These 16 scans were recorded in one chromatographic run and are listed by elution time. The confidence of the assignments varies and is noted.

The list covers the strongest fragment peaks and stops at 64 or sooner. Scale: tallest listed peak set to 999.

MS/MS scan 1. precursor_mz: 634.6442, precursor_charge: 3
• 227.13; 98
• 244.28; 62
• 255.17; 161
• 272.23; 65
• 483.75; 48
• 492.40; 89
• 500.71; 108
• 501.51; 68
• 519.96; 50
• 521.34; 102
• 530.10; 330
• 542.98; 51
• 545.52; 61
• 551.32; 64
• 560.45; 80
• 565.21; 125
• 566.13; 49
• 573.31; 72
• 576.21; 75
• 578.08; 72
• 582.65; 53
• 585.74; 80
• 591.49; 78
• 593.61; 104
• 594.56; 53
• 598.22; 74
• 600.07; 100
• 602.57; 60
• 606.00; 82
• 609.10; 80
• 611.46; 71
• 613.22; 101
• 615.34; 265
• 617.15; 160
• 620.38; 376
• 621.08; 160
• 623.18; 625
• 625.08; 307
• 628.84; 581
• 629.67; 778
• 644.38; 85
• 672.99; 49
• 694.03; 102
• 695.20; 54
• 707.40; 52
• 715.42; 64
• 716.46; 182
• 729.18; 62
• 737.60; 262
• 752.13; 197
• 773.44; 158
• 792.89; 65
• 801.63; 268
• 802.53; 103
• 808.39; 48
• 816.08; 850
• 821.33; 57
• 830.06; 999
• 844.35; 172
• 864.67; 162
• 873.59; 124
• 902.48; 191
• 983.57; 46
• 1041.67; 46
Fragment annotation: 272.23 y2 +PR | 615.34 y6 | 773.44 y8 +GT | 902.48 y9 +E | 530.10 y10^2 +R | 629.67 y12^2 +AE | 694.03 y13^2 +Q | 737.60 y14^2 +S | 801.63 y15^2 +Q | 830.06 y16^2 +G | 606.00 y17^3 +R | 244.28 b2 +SR | 715.42 b7 | 844.35 b8 +E | 500.71 b9^2 +R | 565.21 b10^2 +E | 672.99 b13^2 +GTG | 752.13 b15^2 +SA | 816.08 b16^2 +Q | 864.67 b17^2 +P | 255.17 y2-NH3 | 621.08 y12-H2O^2 | 227.13 b2-NH3 | 707.40 b14-H2O^2 | 644.38 b6 or b12^2 | 716.46 y7 or b14^2 | 628.84 parent-H2O^3
Proposed sequence: SRGQSQAEREGTGSAQPR
Reliability: very high

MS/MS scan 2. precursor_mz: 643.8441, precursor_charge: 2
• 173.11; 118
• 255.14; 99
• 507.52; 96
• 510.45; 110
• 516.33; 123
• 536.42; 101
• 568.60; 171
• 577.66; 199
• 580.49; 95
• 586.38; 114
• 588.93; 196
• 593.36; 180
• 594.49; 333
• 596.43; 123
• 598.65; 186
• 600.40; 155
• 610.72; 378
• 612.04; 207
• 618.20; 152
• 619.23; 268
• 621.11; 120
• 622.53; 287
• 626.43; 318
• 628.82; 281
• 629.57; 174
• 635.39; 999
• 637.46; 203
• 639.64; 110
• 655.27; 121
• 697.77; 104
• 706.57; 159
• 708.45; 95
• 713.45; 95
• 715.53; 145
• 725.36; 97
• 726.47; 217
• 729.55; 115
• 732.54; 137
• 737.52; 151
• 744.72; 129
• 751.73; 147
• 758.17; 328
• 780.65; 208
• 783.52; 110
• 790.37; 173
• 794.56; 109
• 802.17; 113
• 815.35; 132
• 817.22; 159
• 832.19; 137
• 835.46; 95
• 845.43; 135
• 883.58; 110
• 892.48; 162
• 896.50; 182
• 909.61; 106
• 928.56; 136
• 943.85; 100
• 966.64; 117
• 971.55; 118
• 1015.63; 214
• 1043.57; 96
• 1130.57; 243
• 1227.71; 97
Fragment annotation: 1043.57 y11 | 1130.57 y12 +S | 815.35 b9 | 928.56 b10 +L | 1015.63 b11 +S | 255.14 y2-NH3 | 725.36 y7-H2O
Proposed sequence: RSAASASPSLSPR
Reliability: high

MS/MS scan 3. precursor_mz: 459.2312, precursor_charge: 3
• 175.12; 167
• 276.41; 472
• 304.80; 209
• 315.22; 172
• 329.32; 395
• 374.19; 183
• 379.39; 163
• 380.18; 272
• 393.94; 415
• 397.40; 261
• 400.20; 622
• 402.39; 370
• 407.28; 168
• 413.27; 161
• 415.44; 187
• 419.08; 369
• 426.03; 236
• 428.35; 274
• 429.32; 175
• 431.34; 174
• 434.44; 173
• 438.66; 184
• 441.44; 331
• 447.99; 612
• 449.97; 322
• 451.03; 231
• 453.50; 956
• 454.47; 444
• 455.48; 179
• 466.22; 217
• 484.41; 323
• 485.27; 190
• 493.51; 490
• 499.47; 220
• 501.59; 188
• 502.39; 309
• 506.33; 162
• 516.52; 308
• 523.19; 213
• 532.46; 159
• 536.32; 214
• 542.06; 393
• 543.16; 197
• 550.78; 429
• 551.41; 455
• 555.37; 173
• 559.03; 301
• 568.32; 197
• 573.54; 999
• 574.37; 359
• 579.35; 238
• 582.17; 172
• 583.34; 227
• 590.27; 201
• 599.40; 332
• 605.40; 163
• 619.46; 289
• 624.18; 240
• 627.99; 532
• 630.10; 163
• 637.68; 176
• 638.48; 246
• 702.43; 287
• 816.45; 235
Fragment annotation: 374.19 y3 +NIK | 502.39 y4 +Q | 573.54 y5 +A | 702.43 y6 +E | 816.45 y7 +N | 397.40 b3 +KMH | 402.39 b6^2 +YNE | 484.41 y4-H2O | 559.03 y9^2 or b9^2 | 453.50 parent-H2O^3 | 574.37 y5+i
Proposed sequence: KMHYNEAQNIK
Reliability: very high

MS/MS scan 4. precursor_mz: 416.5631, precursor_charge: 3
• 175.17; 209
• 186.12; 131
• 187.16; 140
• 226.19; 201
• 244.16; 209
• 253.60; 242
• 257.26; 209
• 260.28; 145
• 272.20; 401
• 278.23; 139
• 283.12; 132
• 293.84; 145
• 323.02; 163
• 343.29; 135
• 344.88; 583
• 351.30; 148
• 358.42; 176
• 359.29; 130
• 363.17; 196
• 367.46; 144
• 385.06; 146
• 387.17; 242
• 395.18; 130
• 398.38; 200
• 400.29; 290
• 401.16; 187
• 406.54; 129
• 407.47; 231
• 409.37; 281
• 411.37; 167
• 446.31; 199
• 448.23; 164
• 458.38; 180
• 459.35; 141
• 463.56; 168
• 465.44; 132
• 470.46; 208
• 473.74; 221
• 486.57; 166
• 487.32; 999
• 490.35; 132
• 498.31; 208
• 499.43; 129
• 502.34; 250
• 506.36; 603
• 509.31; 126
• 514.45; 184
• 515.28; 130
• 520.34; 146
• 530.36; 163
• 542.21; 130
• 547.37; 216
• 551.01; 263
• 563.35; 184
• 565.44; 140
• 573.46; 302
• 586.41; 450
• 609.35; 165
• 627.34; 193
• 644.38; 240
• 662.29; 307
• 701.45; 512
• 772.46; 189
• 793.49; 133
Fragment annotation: 244.16 y2 +PK | 400.29 y3 +R | 487.32 y4 +S | 586.41 y5 +V | 293.84 y5^2 | 701.45 y6 +D | 351.30 y6^2 | 458.38 y8^2 +DV | 551.01 y10^2 +KG | 448.23 b4 | 547.37 b5 +V | 662.29 b6 +D | 226.19 y2-H2O
Proposed sequence: FKGDVDVSRPK
Reliability: very high

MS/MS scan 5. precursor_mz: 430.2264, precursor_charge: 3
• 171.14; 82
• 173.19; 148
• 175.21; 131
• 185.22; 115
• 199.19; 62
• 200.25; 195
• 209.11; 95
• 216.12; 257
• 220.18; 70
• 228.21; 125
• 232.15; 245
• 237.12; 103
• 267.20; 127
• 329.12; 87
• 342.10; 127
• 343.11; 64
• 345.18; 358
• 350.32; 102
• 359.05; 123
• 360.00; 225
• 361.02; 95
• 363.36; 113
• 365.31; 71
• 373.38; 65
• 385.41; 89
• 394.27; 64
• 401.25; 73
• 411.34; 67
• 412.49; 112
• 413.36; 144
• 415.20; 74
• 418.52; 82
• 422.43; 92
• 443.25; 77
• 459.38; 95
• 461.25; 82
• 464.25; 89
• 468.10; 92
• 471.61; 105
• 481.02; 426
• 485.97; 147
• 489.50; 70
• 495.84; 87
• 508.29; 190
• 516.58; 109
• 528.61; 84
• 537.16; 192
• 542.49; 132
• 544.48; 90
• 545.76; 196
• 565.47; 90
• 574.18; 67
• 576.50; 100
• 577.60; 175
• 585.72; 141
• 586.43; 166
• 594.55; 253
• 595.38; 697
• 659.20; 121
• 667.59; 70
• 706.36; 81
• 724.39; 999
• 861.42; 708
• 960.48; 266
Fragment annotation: 175.21 y1 +R | 232.15 y2 +G | 345.18 y3 +I | 173.19 y3^2 | 508.29 y4 +Y | 595.38 y5 +S | 724.39 y6 +E | 861.42 y7 +H | 960.48 y8 +V | 481.02 y8^2 | 594.55 y10^2 +NI | 216.12 b2 +TN | 329.12 b3 +I | 199.19 b2-NH3 | 411.34 b4-NH3
Proposed sequence: TNIVHESYIGR
Reliability: very high

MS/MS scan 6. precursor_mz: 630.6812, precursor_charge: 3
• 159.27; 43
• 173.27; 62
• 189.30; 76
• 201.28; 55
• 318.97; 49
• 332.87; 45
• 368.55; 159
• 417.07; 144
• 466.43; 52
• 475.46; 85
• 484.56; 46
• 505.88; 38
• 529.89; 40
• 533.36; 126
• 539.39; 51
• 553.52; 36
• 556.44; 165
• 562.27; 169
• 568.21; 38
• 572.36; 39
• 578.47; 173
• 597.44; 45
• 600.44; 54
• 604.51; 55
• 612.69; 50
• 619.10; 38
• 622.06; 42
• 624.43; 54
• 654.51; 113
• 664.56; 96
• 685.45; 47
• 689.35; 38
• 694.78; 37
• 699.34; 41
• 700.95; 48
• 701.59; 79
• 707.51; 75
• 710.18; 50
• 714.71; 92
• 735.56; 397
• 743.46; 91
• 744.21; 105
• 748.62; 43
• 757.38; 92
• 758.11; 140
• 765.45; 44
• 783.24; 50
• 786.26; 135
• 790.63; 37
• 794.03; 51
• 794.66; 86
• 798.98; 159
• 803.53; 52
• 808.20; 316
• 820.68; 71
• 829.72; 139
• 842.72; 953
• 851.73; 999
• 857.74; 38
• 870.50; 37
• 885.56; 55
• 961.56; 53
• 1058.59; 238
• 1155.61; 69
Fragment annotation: 189.30 y2 +LG | 604.51 y6 | 961.56 y10 | 1058.59 y11 +P | 529.89 y11^2 | 1155.61 y12 +P | 159.27 b2 +TG | 664.56 b6 | 332.87 b6^2 | 735.56 b7 +A | 368.55 b7^2 | 417.07 b8^2 +P | 700.95 b14^2 | 757.38 b15^2 +I | 808.20 b16^2 +T | 851.73 b17^2 +S | 829.72 y8-H2O | 654.51 y14-H2O^2 | 798.98 b16-H2O^2 | 842.72 b17-H2O^2 | 578.47 y12^2 or y17^3
Proposed sequence: TGHRIVAPPGGRSNITSLG
Reliability: very high

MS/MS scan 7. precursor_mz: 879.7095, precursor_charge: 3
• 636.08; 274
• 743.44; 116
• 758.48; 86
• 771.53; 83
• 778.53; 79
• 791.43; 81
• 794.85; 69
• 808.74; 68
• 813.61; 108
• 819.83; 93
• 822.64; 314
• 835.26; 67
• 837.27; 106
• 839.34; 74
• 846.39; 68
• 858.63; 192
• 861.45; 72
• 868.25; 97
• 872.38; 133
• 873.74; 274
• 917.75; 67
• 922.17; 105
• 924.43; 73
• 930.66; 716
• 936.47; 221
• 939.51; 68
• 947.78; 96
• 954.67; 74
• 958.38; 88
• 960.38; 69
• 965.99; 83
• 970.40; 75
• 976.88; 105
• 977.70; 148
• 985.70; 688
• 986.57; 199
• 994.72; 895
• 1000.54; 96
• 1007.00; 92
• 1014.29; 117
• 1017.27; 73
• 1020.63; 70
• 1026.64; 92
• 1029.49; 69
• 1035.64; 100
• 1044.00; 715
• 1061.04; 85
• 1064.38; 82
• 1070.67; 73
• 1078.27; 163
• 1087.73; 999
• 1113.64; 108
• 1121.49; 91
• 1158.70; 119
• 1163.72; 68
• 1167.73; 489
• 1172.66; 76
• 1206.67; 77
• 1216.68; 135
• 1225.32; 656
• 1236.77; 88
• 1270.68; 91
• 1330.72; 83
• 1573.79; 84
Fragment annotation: 970.40 y7 | 1270.68 y10 +NGE | 636.08 y10^2 | 822.64 y13^2 +EED | 930.66 y15^2 +TD | 994.72 y16^2 +Q | 1044.00 y17^2 +V | 1087.73 y18^2 +S | 1167.73 y19^2 +C[+57.0215] | 1225.32 y20^2 +D | 813.61 y13-H2O^2 | 1158.70 y19-H2O^2 | 861.45 b8-H2O | 873.74 parent-H2O^3
Proposed sequence: STDC[+57.0215]SVQTDEEDNGEWEQPVRR
Reliability: high

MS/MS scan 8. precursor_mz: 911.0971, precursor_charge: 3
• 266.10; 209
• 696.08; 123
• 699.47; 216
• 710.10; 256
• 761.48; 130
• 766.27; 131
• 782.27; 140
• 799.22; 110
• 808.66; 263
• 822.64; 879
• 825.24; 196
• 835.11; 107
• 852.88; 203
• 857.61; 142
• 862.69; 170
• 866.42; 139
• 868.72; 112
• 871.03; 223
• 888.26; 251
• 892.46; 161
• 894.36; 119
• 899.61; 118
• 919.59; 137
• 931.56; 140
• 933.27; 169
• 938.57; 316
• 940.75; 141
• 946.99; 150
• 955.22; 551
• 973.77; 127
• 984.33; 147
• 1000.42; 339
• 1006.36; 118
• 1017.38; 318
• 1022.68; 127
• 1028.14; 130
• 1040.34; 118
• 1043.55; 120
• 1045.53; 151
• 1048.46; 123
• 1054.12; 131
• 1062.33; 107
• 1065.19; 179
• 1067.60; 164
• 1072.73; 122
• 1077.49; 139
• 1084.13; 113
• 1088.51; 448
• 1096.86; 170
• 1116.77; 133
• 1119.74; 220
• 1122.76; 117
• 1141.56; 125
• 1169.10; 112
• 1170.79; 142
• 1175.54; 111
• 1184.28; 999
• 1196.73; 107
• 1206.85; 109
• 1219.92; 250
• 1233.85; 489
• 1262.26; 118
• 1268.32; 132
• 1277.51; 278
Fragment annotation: 266.10 y2 +SC[+57.0215] | 894.36 y8 | 1088.51 y10 +PP | 710.10 b14^2 | 822.64 b16^2 +PQ | 871.03 b17^2 +P | 919.59 b18^2 +P | 955.22 b19^2 +A | 1054.12 b21^2 +PT | 1119.74 b22^2 +M | 1184.28 b23^2 +E | 1233.85 b24^2 +V | 1277.51 b25^2 +S | 1268.32 b25-H2O^2
Proposed sequence: SRSRTLSQSSEAGAPQPPAPTMEVSC[+57.0215]
Reliability: high

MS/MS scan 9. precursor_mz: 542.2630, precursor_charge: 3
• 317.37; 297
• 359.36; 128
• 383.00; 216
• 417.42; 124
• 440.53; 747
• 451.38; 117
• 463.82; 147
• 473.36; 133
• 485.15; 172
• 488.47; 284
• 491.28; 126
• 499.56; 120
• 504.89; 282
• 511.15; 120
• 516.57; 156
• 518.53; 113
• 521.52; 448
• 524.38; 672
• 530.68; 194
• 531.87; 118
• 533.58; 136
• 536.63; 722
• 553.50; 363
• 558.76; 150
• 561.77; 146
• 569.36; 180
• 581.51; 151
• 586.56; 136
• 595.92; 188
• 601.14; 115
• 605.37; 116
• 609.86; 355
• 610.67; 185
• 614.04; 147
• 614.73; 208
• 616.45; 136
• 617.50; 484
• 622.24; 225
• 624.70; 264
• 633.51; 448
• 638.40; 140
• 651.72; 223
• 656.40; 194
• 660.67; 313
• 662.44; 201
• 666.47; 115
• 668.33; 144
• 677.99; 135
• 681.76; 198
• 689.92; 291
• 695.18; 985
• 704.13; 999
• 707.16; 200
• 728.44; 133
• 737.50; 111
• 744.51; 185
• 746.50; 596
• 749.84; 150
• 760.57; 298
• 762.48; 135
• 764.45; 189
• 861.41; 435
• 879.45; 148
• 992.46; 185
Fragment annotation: 359.36 y3 +LAR | 488.47 y4 +E | 617.50 y5 +E | 746.50 y6 +E | 861.41 y7 +D | 609.86 y10^2 +PEM | 666.47 y11^2 +L | 744.51 y12^2 +R | 633.51 b5 | 317.37 b5^2 | 764.45 b6 +M | 383.00 b6^2 | 879.45 b7 +D | 440.53 b7^2 | 504.89 b8^2 +E | 569.36 b9^2 +E | 616.45 b5-NH3 | 536.63 parent-H2O^3
Proposed sequence: HRLPEMDEEELAR
Reliability: very high

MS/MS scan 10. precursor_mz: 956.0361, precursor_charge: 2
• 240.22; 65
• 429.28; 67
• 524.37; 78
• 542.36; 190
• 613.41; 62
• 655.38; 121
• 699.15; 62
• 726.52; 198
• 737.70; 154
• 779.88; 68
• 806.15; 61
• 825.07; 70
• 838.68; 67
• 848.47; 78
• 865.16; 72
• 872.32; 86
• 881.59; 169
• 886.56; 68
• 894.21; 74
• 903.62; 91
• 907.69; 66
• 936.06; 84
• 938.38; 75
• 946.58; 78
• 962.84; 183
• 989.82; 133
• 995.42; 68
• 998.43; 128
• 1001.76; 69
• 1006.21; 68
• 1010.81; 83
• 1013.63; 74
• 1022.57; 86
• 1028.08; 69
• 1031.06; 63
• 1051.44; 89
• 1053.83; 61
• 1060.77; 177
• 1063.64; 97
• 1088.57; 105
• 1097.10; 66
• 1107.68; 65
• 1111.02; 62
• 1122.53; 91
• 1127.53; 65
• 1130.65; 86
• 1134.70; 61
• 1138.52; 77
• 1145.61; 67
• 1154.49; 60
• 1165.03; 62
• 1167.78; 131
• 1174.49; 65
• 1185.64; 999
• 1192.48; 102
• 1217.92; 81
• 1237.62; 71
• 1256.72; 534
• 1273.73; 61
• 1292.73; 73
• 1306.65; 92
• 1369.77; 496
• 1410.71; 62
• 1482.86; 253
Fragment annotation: 1088.57 y11 | 1185.64 y12 +P | 1256.72 y13 +A | 1369.77 y14 +I | 1482.86 y15 +I | 806.15 y16^2 +K | 429.28 b4 | 542.36 b5 +I | 655.38 b6 +I | 726.52 b7 +A | 524.37 b5-H2O | 903.62 b9-NH3 or b18^2
Proposed sequence: TAQKIIAPPGGRSNITSLS
Reliability: high

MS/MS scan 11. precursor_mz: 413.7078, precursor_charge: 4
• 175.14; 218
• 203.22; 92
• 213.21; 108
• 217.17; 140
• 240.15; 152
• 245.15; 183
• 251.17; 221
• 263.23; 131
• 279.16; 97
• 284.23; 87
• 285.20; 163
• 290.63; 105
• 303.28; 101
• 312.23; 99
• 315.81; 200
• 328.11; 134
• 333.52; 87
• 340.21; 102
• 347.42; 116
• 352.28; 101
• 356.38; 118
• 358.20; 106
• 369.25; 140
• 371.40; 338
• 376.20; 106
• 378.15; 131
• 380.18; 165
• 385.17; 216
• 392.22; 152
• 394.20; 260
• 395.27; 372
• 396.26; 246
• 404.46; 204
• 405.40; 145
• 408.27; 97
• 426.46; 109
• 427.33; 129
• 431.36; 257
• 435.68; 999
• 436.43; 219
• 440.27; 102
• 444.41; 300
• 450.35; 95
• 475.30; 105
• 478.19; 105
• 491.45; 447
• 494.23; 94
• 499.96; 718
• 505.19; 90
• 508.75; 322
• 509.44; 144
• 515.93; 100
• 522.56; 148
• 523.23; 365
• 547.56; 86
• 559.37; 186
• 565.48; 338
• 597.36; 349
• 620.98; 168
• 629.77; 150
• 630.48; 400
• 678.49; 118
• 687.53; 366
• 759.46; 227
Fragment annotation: 175.14 y1 +R | 303.28 y2 +K | 431.36 y3 +Q | 559.37 y4 +K | 630.48 y5 +A | 759.46 y6 +E | 380.18 y6^2 | 444.41 y7^2 +Q | 508.75 y8^2 +E | 565.48 y9^2 +L | 687.53 y11^2 +DE | 279.16 b2 +MF | 394.20 b3 +D | 523.23 b4 +E | 547.56 b9^2 | 285.20 y2-H2O | 376.20 b3-H2O | 505.19 b4-H2O | 251.17 a2
Proposed sequence: MFDELEQEAKQKR
Reliability: very high

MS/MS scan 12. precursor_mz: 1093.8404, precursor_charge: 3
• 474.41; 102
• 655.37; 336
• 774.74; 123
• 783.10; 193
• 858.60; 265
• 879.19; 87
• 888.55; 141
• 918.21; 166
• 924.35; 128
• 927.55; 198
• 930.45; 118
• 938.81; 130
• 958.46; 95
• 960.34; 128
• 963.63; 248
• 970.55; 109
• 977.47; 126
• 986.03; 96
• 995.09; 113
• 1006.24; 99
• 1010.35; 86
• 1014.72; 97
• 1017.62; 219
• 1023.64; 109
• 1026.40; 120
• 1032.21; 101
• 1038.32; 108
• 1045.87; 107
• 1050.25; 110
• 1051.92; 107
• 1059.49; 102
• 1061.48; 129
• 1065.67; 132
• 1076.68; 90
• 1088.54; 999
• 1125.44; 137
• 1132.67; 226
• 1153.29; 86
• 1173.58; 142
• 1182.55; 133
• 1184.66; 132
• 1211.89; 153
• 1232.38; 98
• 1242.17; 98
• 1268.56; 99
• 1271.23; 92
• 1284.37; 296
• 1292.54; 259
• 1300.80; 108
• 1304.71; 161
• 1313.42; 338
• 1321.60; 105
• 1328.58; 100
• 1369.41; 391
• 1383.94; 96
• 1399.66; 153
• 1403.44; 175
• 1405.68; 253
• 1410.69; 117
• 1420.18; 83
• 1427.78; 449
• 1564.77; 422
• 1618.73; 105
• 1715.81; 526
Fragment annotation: 655.37 y7 | 930.45 y9 +C[+57.0215]D | 1017.62 y10 +S | 1132.67 y11 +D | 1292.54 y12 +C[+57.0215] | 1405.68 y13 +I | 1618.73 y15 +NV | 1715.81 y16 +P | 858.60 y16^2 | 1328.58 b11 | 1427.78 b12 +V | 1564.77 b13 +H | 783.10 b13^2 | 888.55 b15^2 +PN | 1313.42 b22^2 | 960.34 b25^3 +GPV | 1410.69 b12-NH3 | 1065.67 b18-H2O^2
Proposed sequence: QSC[+57.0215]SQERPQNLVHPNVIC[+57.0215]DSC[+57.0215]DGPVVGAR
Reliability: high

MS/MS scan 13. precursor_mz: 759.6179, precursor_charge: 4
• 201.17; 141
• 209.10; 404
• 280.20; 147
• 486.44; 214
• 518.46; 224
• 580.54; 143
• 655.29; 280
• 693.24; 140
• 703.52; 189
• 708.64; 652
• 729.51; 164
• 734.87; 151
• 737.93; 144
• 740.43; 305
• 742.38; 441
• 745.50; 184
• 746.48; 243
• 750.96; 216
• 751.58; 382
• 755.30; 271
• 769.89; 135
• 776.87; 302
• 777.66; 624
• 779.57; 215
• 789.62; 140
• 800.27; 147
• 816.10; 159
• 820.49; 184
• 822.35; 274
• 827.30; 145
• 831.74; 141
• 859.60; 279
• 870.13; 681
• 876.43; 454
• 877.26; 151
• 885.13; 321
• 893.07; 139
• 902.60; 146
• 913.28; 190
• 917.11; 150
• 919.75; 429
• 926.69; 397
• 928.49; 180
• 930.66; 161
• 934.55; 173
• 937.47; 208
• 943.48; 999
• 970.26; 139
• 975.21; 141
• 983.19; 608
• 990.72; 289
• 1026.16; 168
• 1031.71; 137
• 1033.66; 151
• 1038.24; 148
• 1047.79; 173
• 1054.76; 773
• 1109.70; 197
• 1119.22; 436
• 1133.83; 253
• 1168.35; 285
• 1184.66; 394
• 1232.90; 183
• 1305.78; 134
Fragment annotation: 729.51 y7 | 486.44 y9^2 +LE | 708.64 y14^2 | 776.87 y15^2 +H | 518.46 y15^3 | 870.13 y16^2 +W | 580.54 y16^3 | 926.69 y17^2 +L | 990.72 y18^2 +Q | 1026.16 y19^2 +A | 1054.76 y20^2 +G | 703.52 y20^3 | 1168.35 y22^2 +VQ | 1232.90 y23^2 +E | 822.35 y23^3 | 876.43 y24^3 +Y | 919.75 y25^3 +E | 943.48 y26^3 +A | 209.10 b2 +AH | 280.20 b3 +A | 800.27 b7 | 928.49 b8 +Q | 1184.66 b11 +GAQ | 742.38 b13^2 +LW | 769.89 b21^3 | 1109.70 y21-H2O^2 | 902.60 b17-H2O^2 | 755.30 parent-H2O^4
Proposed sequence: AHAEYEVQGAQLWHGGSQDLEGGGQRVR
Reliability: very high

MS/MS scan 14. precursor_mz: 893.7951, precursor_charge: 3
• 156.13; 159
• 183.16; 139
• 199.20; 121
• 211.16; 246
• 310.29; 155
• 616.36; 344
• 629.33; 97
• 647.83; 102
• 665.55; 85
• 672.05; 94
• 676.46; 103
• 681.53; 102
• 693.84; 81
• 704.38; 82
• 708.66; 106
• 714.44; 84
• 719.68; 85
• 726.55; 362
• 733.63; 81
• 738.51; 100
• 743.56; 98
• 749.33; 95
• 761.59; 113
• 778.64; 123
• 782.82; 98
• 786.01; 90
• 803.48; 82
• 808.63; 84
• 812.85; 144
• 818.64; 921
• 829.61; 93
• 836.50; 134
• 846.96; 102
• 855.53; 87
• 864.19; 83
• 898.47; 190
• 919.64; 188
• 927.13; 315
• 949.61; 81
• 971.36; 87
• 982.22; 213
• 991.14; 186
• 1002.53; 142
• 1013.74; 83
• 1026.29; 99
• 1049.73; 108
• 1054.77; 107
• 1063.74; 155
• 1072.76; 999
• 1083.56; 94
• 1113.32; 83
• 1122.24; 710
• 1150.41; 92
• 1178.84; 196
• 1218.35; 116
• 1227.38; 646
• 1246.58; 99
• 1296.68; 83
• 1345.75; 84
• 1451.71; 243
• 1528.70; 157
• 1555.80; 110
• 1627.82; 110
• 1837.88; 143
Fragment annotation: 156.13 y1 +H | 616.36 y5 | 898.47 y8 +PGQ | 1451.71 y13 | 726.55 y13^2 | 782.82 y14^2 +I | 846.96 y15^2 +Q | 927.13 y16^2 +C[+57.0215] | 991.14 y17^2 +Q | 1072.76 y18^2 +Y | 1122.24 y19^2 +V | 1178.84 y20^2 +L | 1227.38 y21^2 +P | 818.64 y21^3 | 982.22 y17-H2O^2 | 1063.74 y18-H2O^2 | 1218.35 y21-H2O^2 | 681.53 b6-H2O | 199.20 a2
Proposed sequence: LLPLVYQC[+57.0215]QIPREGNPGQPYSLH
Reliability: very high

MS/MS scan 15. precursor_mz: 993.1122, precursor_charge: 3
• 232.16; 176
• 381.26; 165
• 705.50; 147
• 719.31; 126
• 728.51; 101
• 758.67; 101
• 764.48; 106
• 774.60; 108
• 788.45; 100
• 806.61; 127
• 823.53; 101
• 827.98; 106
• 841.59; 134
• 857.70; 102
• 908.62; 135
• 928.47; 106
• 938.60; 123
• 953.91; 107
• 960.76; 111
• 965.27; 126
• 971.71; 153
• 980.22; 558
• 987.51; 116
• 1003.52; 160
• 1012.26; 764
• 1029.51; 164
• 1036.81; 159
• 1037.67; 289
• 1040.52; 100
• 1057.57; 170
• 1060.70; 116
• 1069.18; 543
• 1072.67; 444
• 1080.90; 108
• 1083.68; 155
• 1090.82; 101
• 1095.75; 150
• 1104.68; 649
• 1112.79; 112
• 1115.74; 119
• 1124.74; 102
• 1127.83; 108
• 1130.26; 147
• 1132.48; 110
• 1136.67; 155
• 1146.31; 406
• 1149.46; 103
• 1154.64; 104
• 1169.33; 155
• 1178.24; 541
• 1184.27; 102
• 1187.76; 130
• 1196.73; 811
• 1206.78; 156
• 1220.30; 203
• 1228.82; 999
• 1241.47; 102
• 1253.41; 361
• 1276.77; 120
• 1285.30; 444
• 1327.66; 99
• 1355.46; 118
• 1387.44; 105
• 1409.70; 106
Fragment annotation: 232.16 y2 +GR | 719.31 y7 | 980.22 y9 +M[+15.9949]N | 1409.70 y13 | 705.50 y13^2 | 806.61 y15^2 +SD | 1012.26 y19^2 | 1069.18 y20^2 +N | 1104.68 y21^2 +A | 1178.24 y22^2 +F | 1228.82 y23^2 +T | 1285.30 y24^2 +I | 1387.44 y26^2 +GF | 1072.67 b20^2 | 1130.26 b21^2 +N | 1149.46 b22-H2O^2 | 841.59 b8 or y16^2 | 987.51 parent-H2O^3
Proposed sequence: GFGFITFANPENASDAMRAM[+15.9949]NGESVDGR
Reliability: low
Also possible: GFGFITFANPENASDAM[+15.9949]RAMNGESVDGR, very low
Positional isomers that this scan does not fully resolve.

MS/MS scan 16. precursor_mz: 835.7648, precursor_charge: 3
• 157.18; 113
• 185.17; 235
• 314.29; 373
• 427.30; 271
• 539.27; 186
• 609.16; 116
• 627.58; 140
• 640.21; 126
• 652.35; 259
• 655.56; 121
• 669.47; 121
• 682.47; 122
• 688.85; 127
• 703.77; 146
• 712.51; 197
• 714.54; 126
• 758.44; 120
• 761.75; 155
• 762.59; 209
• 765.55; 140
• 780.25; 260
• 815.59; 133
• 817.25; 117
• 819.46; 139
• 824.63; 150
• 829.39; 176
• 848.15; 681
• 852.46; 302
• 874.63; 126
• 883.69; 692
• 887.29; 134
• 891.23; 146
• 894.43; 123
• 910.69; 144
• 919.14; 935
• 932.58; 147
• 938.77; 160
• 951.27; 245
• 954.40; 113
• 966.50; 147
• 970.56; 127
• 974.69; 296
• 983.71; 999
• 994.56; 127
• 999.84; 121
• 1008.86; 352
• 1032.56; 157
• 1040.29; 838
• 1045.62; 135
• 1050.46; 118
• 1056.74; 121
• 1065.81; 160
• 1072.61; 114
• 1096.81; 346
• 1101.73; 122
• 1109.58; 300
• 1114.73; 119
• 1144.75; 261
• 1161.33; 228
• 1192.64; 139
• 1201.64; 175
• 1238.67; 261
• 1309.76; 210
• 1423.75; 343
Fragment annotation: 539.27 y4 | 652.35 y5 +L | 765.55 y6 +I | 852.46 y7 +S | 1109.58 y9 +EK | 1238.67 y10 +E | 1309.76 y11 +A | 655.56 y11^2 | 1423.75 y12 +N | 712.51 y12^2 | 819.46 y14^2 +DV | 848.15 y15^2 +G | 883.69 y16^2 +A | 919.14 y17^2 +A | 983.71 y18^2 +E | 1040.29 y19^2 +L | 1096.81 y20^2 +L | 1161.33 y21^2 +E | 185.17 b2 +AL | 314.29 b3 +E | 427.30 b4 +L | 669.47 b6 +LE | 1065.81 b20^2 | 874.63 y16-H2O^2 | 974.69 y18-H2O^2 | 1056.74 b20-H2O^2 | 157.18 a2 or y1-H2O
Proposed sequence: ALELLEAAGDVNAEEKSILYSNR
Reliability: very high

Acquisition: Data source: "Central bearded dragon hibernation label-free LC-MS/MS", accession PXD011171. The sample was obtained from Pogona vitticeps. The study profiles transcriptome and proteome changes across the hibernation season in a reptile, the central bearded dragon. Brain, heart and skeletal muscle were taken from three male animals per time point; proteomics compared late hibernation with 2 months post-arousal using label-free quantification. The protease here was trypsin. The mass spectrometer was Orbitrap Fusion Lumos. MS2 resolution: low (0.5 m/z tolerance).